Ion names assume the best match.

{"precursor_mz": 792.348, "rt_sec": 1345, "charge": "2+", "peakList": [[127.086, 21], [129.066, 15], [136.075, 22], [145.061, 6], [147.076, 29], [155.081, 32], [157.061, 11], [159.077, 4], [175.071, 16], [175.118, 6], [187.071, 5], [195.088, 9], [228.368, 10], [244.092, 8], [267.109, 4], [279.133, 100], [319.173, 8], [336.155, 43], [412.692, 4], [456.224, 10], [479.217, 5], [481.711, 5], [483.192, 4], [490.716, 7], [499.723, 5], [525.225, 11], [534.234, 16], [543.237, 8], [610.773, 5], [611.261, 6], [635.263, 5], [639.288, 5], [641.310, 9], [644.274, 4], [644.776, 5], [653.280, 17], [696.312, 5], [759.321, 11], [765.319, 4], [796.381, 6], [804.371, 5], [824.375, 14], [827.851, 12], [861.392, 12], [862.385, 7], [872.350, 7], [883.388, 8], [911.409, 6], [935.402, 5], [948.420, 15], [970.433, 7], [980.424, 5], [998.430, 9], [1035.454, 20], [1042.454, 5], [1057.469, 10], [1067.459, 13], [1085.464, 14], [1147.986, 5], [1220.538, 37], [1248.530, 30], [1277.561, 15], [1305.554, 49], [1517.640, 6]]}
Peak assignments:
279.133 → y(2)
336.155 → y(3)
639.288 → b(7)
696.312 → b(8)
824.375 → b(9)
412.692 → b(9)^2
911.409 → b(10)
998.430 → b(11)
499.723 → b(11)^2
1085.464 → b(12)
543.237 → b(12)^2
1248.530 → b(13)
1305.554 → b(14)
653.280 → b(14)^2
980.424 → b(11)-18
490.716 → b(11)-18^2
1067.459 → b(12)-18
534.234 → b(12)-18^2
644.274 → b(14)-18^2
644.776 → b(14)-17^2
796.381 → a(9)
1057.469 → a(12)
1220.538 → a(13)
1277.561 → a(14)
127.086 → int(GP-28)
145.061 → int(GS)
147.076 → int(SS-28)
155.081 → int(GP)
157.061 → int(SS-18)
175.071 → int(SS)
195.088 → int(HG)
136.075 → imm(Y)
Leading candidate: GRHGSGSGQSSSYGPY
Probability: 0.99
Modified residues: none
Intensity explained: 70%
Bonds covered: 8 of 15
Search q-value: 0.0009
Source protein: Hornerin (HRNR, Q86YZ3)
Taxon: Homo sapiens
Order not fixed by the main ion series: G1-S7, P15-Y16

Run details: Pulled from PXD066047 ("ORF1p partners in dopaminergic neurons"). The study's record names Homo sapiens and Mus musculus. Lysates of differentiated neurons immunoprecipitated with antibody-coupled magnetic beads (ORF1p or IgG), on-bead trypsin/LysC digestion, C18 StageTip cleanup; nanoLC C18 50 cm, Orbitrap Exploris 480, DDA (LUHMES) or DIA (MN9D). Proteins were proteolysed with trypsin. Spectra were recorded on Orbitrap Exploris 480 using HCD fragmentation.